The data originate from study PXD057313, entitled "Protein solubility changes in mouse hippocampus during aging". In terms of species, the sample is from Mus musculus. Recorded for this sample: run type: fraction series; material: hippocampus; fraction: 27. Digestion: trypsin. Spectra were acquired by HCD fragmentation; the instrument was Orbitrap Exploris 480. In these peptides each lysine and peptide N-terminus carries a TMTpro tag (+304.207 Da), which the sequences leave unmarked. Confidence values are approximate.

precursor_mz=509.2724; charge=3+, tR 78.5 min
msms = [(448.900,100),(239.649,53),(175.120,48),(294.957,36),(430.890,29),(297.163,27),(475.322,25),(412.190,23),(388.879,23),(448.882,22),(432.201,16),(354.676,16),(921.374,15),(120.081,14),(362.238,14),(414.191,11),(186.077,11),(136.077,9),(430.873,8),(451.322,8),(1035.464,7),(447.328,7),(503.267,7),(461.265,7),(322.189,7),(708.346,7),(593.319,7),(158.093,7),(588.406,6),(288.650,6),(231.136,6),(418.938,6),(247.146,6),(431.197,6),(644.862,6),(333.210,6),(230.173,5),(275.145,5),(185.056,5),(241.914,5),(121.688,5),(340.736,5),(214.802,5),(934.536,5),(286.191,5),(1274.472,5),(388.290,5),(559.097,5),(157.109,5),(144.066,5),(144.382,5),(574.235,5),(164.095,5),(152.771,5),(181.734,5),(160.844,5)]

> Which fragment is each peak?
- 120.081: Imm-F
- 157.109: y1-18
- 158.093: y1-17
- 175.120: y1
- 231.136: y3-17^2
- 239.649: y3^2
- 288.650: y4-17^2
- 297.163: y4^2
- 354.676: y5^2
- 362.238: b1
- 412.190: y6^2
- 447.328: a2
- 461.265: y3-17
- 475.322: b2
- 503.267: precursor-18^3
- 588.406: b3
- 593.319: y4
- 708.346: y5
- 921.374: y7-17

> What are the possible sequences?
* GIIDDDDFRR (prob. 0.99)